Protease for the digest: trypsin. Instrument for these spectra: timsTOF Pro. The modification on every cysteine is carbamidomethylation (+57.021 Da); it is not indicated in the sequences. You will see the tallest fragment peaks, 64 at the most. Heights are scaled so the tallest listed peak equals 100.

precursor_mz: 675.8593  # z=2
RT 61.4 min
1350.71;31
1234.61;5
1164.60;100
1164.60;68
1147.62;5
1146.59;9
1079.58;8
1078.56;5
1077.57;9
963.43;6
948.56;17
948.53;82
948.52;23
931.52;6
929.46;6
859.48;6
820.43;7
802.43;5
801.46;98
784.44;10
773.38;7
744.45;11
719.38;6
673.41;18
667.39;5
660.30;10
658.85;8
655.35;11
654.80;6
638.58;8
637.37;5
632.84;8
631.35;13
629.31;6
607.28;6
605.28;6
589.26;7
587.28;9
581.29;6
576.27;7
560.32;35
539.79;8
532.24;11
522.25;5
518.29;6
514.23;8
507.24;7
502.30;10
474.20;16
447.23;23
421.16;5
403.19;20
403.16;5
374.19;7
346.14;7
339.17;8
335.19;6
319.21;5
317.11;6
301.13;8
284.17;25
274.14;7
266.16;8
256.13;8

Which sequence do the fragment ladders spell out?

The precursor is at m/z 675.8593, its charge is 2+, and its neutral mass is 1349.704 Da.

y ions read from the C-terminal end; the starting point is water plus a proton (19.018):
y2 284.17: +265.15 = a gap, perhaps H + K
y3 447.23: +163.06 = Y
y4 560.32: +113.09 = L/I
y5 673.41: +113.09 = L/I
y6 744.45: +71.04 = A
y7 801.46: +57.01 = G
y8 948.53: +147.07 = F
y9 1077.57: +129.04 = E
y10 1164.60: +87.03 = S
Remainder from the last y ion to MH+: 186.11 = a gap, perhaps S + V

b-ion ladder, read starting at the N-terminus, from a single proton (1.007):
b? 274.14: +273.13 = a gap, perhaps C(+57.02) + L/I
b? 403.19: +129.05 = E
b? 607.28: +204.09 = a gap, perhaps F + G

Result: {186.11}SEFGALLY{265.15}, incomplete where a mass is shown. Each L may be isoleucine.

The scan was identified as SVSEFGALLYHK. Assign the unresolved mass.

186.11 Da is SV, whose residues add up to 186.100.
265.15 Da is HK, whose residues add up to 265.154.
Total: 1349.698 Da calculated, 1349.704 Da from the precursor.

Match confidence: 99%
Fragment assignments:
b3-H2O 256.13
b3 274.14
y2 284.17
YH internal 301.13
b4 403.19
y3 447.23
b5-H2O 532.24
y4 560.32
b6-H2O 589.26
b6 607.28
b7-H2O 660.30
y5 673.41
y6 744.45
b8-H2O 773.38
y7-NH3 784.44
y7 801.46
y8-NH3 931.52
y8 948.53
y9 1077.57
y10-H2O 1146.59
y10 1164.60
prec 1350.71